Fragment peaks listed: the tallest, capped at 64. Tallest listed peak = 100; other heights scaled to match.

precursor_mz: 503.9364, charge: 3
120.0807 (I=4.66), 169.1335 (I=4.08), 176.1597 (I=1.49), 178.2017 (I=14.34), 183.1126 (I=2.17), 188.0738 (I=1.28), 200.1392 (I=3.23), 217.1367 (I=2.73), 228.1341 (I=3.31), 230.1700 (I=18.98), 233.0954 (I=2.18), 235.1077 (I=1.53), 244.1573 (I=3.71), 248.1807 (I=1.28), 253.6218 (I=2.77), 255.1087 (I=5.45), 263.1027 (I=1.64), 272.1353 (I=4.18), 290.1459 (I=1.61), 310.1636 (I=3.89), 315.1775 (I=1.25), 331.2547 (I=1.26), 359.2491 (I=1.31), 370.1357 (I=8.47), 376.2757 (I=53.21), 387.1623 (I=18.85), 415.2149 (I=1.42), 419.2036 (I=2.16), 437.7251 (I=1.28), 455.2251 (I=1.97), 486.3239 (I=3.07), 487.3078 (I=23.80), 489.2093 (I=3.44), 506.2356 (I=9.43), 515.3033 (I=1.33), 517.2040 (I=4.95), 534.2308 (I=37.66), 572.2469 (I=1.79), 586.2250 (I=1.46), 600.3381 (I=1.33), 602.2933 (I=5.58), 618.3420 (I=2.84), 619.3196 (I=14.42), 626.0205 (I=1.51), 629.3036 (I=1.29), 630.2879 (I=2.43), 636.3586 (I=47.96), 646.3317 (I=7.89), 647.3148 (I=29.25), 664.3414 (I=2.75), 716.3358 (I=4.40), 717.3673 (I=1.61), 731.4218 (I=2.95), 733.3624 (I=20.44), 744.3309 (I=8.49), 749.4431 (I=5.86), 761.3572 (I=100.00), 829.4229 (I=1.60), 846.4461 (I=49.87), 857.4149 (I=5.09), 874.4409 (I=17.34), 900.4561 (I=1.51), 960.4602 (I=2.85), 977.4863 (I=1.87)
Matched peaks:
y1 +K(+229.16)	376.2757
y3 +ME	636.3586
y4 +L	749.4431
b2 +DR	272.1353
b3 +D	387.1623
b4 +F	534.2308
b5 +L	647.3148
b6 +N	761.3572
b7 +L	874.4409
b7 2+	437.7251
y1-NH3	359.2491
y2-H2O	487.3078
y2-H2O 2+	244.1573
y3-H2O	618.3420
b2-NH3	255.1087
b3-NH3	370.1357
b4-NH3	517.2040
b5-H2O	629.3036
b5-NH3	630.2879
b6-NH3	744.3309
b7-NH3	857.4149
a4	506.2356
a5	619.3196
a6	733.3624
a7	846.4461
int. LN-CO	200.1392
int. LN	228.1341
int. DF-CO	235.1077
int. DF	263.1027
int. RDF	419.2036
Imm-F	120.0807
cleaved tag	230.1700
Best hit: DRDFLNLMEK(+229.16) - very strong, 99%
Calculated mass: 1508.7860 Da
Mass error: +0.9 ppm
Share of listed intensity explained: 85%
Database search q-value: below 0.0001
Residues the ladder does not order: D1-R2, M8-E9

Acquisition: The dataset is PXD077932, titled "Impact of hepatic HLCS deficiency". Organism(s): Mus musculus. Conditions of this sample: run type: fraction series; material: liver; genotype: Hlcs floxed; time: 24 h fasted; tmt mix: eGFP-injected control and iCre-injected Hlcs liver knockout; fraction: 13. The peptides result from digestion with trypsin. The mass spectrometer used was Orbitrap Fusion Lumos, with HCD as the fragmentation method.